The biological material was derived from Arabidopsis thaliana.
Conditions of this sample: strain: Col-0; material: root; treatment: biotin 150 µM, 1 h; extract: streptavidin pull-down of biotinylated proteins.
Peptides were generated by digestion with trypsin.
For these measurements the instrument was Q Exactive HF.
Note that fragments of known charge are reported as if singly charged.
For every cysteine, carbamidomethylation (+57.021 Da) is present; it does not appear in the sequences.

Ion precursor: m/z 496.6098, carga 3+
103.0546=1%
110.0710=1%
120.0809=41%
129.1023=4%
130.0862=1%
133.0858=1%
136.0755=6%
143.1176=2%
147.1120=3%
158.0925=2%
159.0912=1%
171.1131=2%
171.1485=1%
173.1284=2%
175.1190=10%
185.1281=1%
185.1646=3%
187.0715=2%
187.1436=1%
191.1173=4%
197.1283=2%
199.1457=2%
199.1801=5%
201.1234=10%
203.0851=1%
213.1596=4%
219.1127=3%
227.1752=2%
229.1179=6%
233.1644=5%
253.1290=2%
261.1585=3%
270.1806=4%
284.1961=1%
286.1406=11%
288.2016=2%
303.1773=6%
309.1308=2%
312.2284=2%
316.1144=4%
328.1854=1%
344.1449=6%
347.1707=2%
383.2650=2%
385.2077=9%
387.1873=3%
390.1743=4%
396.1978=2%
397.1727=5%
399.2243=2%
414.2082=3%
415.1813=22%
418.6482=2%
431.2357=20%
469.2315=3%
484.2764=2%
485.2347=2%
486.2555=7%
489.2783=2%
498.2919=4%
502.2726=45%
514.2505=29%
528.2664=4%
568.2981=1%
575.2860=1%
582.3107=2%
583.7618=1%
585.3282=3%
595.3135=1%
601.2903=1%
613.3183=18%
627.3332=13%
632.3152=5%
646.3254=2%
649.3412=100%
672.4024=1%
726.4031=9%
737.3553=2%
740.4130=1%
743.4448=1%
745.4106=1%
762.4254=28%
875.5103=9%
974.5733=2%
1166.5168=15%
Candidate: VEDAVVLIFAQQR
Assignment confidence: near certain
Monoisotopic mass: 1486.8144 Da
Error: -4.6 ppm
Bonds covered: 11 of 12
Peak annotations:
175.12 y1+ +R
303.18 y2+ +Q
431.24 y3+ +Q
502.27 y4+ +A
649.34 y5+ +F
762.43 y6+ +I
875.51 y7+ +L
974.57 y8+ +V
229.12 b2+ +VE
344.14 b3+ +D
415.18 b4+ +A
514.25 b5+ +V
613.32 b6+ +V
726.40 b7+ +L
158.09 y1-NH3+
414.21 y3-NH3+
632.32 y5-NH3+
397.17 b4-H2O+
595.31 b6-H2O+
201.12 a2+
387.19 a4+
486.26 a5+
585.33 a6+
143.12 int AV-CO
171.11 int AV
171.15 int VV-CO
185.16 int VL-CO
187.07 int DA
191.12 int FA-CO
199.15 int VV
199.18 int LI-CO
213.16 int VL
219.11 int FA
227.18 int LI
233.16 int IF-CO
261.16 int IF
270.18 int AVV
286.14 int DAV
312.23 int VVL
316.11 int EDA
347.17 int FAQ
383.27 int AVVL
385.21 int DAVV
120.08 immonium F